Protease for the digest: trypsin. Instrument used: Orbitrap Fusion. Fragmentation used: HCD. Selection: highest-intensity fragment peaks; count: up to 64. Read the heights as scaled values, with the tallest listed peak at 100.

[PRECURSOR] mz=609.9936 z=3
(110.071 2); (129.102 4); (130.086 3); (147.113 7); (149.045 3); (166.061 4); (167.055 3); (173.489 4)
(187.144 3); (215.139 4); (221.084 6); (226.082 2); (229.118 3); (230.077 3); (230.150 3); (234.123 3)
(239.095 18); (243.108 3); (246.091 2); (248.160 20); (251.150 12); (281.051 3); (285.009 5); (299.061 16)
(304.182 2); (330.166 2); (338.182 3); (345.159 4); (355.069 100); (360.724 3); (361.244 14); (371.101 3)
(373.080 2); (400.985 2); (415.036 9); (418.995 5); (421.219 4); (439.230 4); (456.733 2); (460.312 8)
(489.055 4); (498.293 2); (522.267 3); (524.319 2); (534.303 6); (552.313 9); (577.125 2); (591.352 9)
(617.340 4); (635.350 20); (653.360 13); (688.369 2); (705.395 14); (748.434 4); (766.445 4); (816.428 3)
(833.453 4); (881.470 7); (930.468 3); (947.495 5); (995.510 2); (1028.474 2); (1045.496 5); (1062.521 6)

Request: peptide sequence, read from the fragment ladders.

A neutral mass of 1826.959 Da follows from the precursor at m/z 609.9936 with charge 3+.

y series | from C-terminus | start H2O + H+ (19.018):
y1 147.113: +128.095 = K
y2 248.160: +101.047 = T
y3 361.244: +113.084 = L/I
y4 460.312: +99.068 = V
y5 591.352: +131.040 = M
y6 705.395: +114.043 = N
y7 833.453: +128.058 = Q
y8 947.495: +114.042 = N
y9 1062.521: +115.026 = D
From the last y ion to the whole peptide (MH+): 765.45 = residues left unassigned

The b series goes from the N-terminus, and its starting value is a proton (1.007):
b2 251.150: +250.143 = possibly H + L/I
b3 338.182: +87.032 = S
b4 439.230: +101.048 = T
b5 552.313: +113.083 = L/I
b6 653.360: +101.047 = T
b7 766.445: +113.085 = L/I
b8 881.470: +115.025 = D
b9 995.510: +114.040 = N

That gives <250.143>STLTLDNQNMVLTK; these steps do not settle the rest. L is written for L/I.

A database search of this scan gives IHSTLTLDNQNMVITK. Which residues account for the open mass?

250.143: IH, 250.143 by calculation
Calculated mass 1826.956 Da; observed 1826.959 Da.

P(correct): 99%
Annotated peaks: 110.071: Imm-H, 129.102: y1-H2O, 130.086: y1-NH3, 147.113: y1, 187.144: int(TL-CO), 215.139: int(TL), 229.118: int(LD), 230.077: int(DN), 230.150: y2-H2O, 243.108: int(NQ), 246.091: int(NM), 248.160: y2, 251.150: b2, 330.166: int(TLD), 338.182: b3, 345.159: int(NMV), 361.244: y3, 421.219: b4-H2O, 439.230: b4, 460.312: y4, 524.319: a5, 534.303: b5-H2O, 552.313: b5, 591.352: y5, 635.350: b6-H2O, 653.360: b6, 688.369: y6-NH3, 705.395: y6, 748.434: b7-H2O, 766.445: b7, 816.428: y7-NH3, 833.453: y7, 881.470: b8, 930.468: y8-NH3, 947.495: y8, 995.510: b9, 1045.496: y9-NH3, 1062.521: y9